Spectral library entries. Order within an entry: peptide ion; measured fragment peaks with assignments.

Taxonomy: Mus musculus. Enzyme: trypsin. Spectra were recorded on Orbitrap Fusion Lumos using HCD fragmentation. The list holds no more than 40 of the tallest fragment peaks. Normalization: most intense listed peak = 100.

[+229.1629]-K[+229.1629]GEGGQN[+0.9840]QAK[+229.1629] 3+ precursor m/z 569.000
```text
• 178.202 <13>
• 230.170 <27> (whole tag)
• 373.252 <10>
• 376.276 <19> (y(1))
• 387.250 <14> (b(3)(2+))
• 415.761 <6> (b(4)(2+))
• 444.271 <6> (b(5)(2+))
• 447.313 <20> (y(2))
• 494.303 <20>
• 508.301 <14> (b(6)(2+))
• 517.306 <12>
• 529.822 <7>
• 558.345 <12> (y(3)-NH3)
• 562.997 <13> (prec-H2O(3+))
• 563.326 <25> (prec-NH3(3+))
• 565.814 <100> (b(7)(2+))
• 572.822 <7>
• 575.372 <53> (y(3))
• 587.429 <5> (b(1))
• 615.846 <6>
• 629.844 <16> (b(8)(2+))
• 665.362 <8> (b(9)(2+))
• 674.368 <7>
• 690.398 <19> (y(4))
• 738.415 <15>
• 765.423 <7>
• 766.927 <16>
• 773.933 <22>
• 774.433 <42>
• 775.438 <67>
• 775.937 <71>
• 932.500 <11> (y(7))
• 973.493 <7>
• 975.504 <10>
• 976.503 <12>
• 1118.563 <10> (y(9))
• 1130.619 <13> (b(7))
• 1390.731 <10>
• 1394.753 <13>
• 1396.746 <16>
```
Confidence: very high

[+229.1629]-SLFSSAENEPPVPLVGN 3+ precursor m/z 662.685
```text
• 133.061 <56> (y(1))
• 136.076 <41>
• 169.134 <28>
• 173.056 <58> (y(2)-NH3)
• 178.203 <47>
• 183.149 <45> (int. PL-CO)
• 190.082 <43> (y(2))
• 211.144 <51> (int. PL)
• 226.082 <18>
• 230.170 <26> (whole tag)
• 266.186 <21>
• 289.151 <16> (y(3))
• 294.181 <55> (int. PPV)
• 310.213 <16> (int. VPL)
• 343.255 <18>
• 376.276 <20>
• 430.287 <45> (b(2))
• 476.324 <17>
• 499.288 <27> (y(5))
• 504.318 <24> (int. PPVPL)
• 505.319 <33>
• 577.355 <41> (b(3))
• 598.298 <24>
• 600.338 <24>
• 604.389 <18>
• 664.387 <36> (b(4))
• 699.407 <19>
• 701.440 <44>
• 733.409 <34> (b(5)-H2O)
• 751.419 <49> (b(5))
• 792.461 <16> (y(8))
• 822.456 <54> (b(6))
• 943.476 <100>
• 951.499 <58> (b(7))
• 1065.541 <42> (b(8))
• 1166.589 <17> (a(9))
• 1167.593 <23> (a(9) isotope)
• 1177.566 <20> (b(9)-NH3)
• 1194.583 <63> (b(9))
• 1195.587 <91> (b(9) isotope)
```
Confidence: very high

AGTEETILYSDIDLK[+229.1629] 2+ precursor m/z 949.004
```text
• 136.075 <7> (Y immonium)
• 178.204 <29>
• 212.103 <15> (b(3)-H2O)
• 213.087 <14> (int. TE-H2O)
• 230.113 <9> (b(3))
• 230.170 <34> (whole tag)
• 231.097 <15> (int. TE)
• 259.092 <12> (int. EE)
• 270.108 <7>
• 296.124 <6>
• 313.150 <7>
• 324.119 <8>
• 326.171 <8>
• 341.145 <15> (b(4)-H2O)
• 342.129 <14> (int. TEE-H2O)
• 359.156 <9> (b(4))
• 360.140 <12> (int. TEE)
• 376.275 <57> (y(1))
• 424.182 <8>
• 425.166 <8>
• 442.193 <9>
• 443.177 <8>
• 470.188 <9> (b(5)-H2O)
• 489.359 <100> (y(2))
• 500.198 <6>
• 553.225 <18>
• 571.235 <23> (b(6)-H2O)
• 604.386 <37> (y(3))
• 639.298 <9>
• 666.309 <8>
• 684.319 <15> (b(7)-H2O)
• 717.470 <47> (y(4))
• 832.497 <23> (y(5))
• 901.518 <7> (y(6)-H2O)
• 919.529 <69> (y(6))
• 1064.581 <9> (y(7)-H2O)
• 1082.592 <92> (y(7))
• 1195.675 <73> (y(8))
• 1308.759 <19> (y(9))
• 1409.807 <13> (y(10))
```
Confidence: very high

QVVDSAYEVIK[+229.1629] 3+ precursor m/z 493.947
```text
• 120.081 <3>
• 136.076 <50> (Y immonium)
• 178.199 <7>
• 178.206 <5>
• 182.129 <5>
• 183.113 <10>
• 185.165 <4>
• 200.139 <9> (a(2))
• 201.123 <4>
• 210.124 <5> (b(2)-H2O)
• 215.103 <4> (int. VD)
• 228.134 <7> (b(2))
• 230.170 <12> (whole tag)
• 246.156 <3>
• 256.093 <5> (int. DSA-H2O)
• 274.103 <3> (int. DSA)
• 284.124 <5>
• 293.113 <7> (int. YE)
• 309.192 <4> (b(3)-H2O)
• 310.176 <5> (b(3)-NH3)
• 327.203 <4> (b(3))
• 355.161 <4>
• 376.276 <100> (y(1))
• 424.219 <5> (b(4)-H2O)
• 425.203 <3> (b(4)-NH3)
• 427.182 <5>
• 489.360 <91> (y(2))
• 501.231 <4>
• 511.251 <5> (b(5)-H2O)
• 560.397 <4>
• 564.278 <6>
• 565.262 <3>
• 582.288 <8> (b(6)-H2O)
• 588.428 <27> (y(3))
• 600.299 <6> (b(6))
• 675.424 <4>
• 699.460 <6> (y(4)-H2O)
• 717.471 <9> (y(4))
• 745.351 <3> (b(7)-H2O)
• 874.394 <4> (b(8)-H2O)
```
Confidence: very high

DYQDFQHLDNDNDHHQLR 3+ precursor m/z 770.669
```text
• 120.081 <12> (F immonium)
• 136.076 <32> (Y immonium)
• 146.060 <5>
• 175.119 <21> (y(1))
• 178.203 <14>
• 221.103 <8>
• 223.155 <14> (int. HL-CO)
• 226.082 <6>
• 244.093 <17> (int. QD)
• 249.098 <15>
• 251.103 <100> (a(2))
• 251.150 <12> (int. HL)
• 266.125 <10> (int. QH)
• 275.125 <5> (int. HH)
• 279.098 <11> (b(2))
• 288.203 <11> (y(2))
• 345.693 <10> (y(5)(2+))
• 391.162 <6> (int. QDF)
• 407.157 <6> (b(3))
• 416.262 <27> (y(3))
• 522.183 <6> (b(4))
• 528.220 <7> (int. DFQH)
• 553.321 <47> (y(4))
• 639.253 <6>
• 690.379 <59> (y(5))
• 748.842 <6> (y(12)-NH3(2+))
• 757.348 <6> (y(12)(2+))
• 757.849 <11> (y(12)(2+) isotope)
• 805.407 <5> (y(6))
• 824.317 <8>
• 919.448 <15> (y(7))
• 934.371 <6> (b(7))
• 1034.475 <6> (y(8))
• 1148.519 <17> (y(9))
• 1246.526 <10> (y(10)-NH3)
• 1263.546 <24> (y(10))
• 1264.548 <24> (y(10) isotope)
• 1359.612 <6> (y(11)-NH3)
• 1376.628 <17> (y(11))
• 1377.631 <19> (y(11) isotope)
```
Confidence: very high